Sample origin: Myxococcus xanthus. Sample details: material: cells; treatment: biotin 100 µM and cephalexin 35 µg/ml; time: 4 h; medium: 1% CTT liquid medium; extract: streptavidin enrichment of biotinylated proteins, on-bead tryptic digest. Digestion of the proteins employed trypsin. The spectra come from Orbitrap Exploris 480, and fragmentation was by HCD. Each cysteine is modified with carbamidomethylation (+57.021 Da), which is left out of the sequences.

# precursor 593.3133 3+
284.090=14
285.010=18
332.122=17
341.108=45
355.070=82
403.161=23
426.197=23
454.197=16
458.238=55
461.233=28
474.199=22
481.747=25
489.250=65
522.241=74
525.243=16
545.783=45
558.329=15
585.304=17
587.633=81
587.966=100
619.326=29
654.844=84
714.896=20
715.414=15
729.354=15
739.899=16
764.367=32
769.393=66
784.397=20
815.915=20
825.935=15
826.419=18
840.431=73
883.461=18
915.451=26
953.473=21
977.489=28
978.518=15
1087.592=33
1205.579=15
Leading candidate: EGYAAAKPIILEPMM[+15.9949]K
Confidence in the match: 0.45
Close rivals: EGYAAAKPIILEPM[+15.9949]MK, probability 0.45
Source protein: Elongation factor G 1 (fusA1, Q1D9P5)
Location: 593-608
What each peak is (top candidate): precursor-NH3+++ iso1 = 587.966, precursor-NH3+++ = 587.633, y4+ = 522.241, y9+ = 1087.592, y6+ = 764.367, b4-H2O+ = 403.161, b5-H2O+ = 474.199, y13++ = 714.896, b9-H2O+ = 883.461, b3-H2O+ = 332.122